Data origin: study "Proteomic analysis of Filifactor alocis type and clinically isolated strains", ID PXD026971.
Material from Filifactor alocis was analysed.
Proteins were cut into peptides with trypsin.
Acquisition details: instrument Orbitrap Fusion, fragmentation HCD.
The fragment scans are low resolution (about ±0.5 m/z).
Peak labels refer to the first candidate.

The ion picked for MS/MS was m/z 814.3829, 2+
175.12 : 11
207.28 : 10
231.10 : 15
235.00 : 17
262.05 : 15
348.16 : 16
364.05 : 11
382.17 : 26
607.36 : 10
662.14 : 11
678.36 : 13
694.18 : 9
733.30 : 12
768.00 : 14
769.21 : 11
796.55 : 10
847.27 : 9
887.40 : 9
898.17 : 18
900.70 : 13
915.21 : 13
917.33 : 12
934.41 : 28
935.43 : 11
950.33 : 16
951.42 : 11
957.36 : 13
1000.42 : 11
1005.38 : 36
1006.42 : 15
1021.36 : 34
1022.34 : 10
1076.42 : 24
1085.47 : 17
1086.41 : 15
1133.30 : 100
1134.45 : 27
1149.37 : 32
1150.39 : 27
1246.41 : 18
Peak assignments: 175.12 -> y1+ +R, 662.14 -> y6+, 733.30 -> y7+ +A, 847.27 -> y8+ +N, 934.41 -> y9+ +S, 1005.38 -> y10+ +A, 1076.42 -> y11+ +A, 1133.30 -> y12+ +G, 1246.41 -> y13+ +I, 235.00 -> b2+ +FS, 382.17 -> b3+ +M(+15.99), 694.18 -> b7+, 917.33 -> y9-NH3+, 364.05 -> b3-H2O+, 935.43 -> y9+ isotope, 1006.42 -> y10+ isotope, 1134.45 -> y12+ isotope
Sequence: FSM(+15.99)IGAASNAGGEMLR
Confidence: 0.99
Close rivals: -
Modifications: oxidation on M3
Molecular formula: C67H110N20O23S2
Calculated mass: 1626.7494 Da
Precursor error: +1.1 ppm
Backbone bonds with an ion: 10 of 15
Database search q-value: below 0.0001
Protein's organism: Filifactor alocis
Measured neutral mass: 1626.751 Da
Order not fixed by the main ion series: F1-S2, G11-L15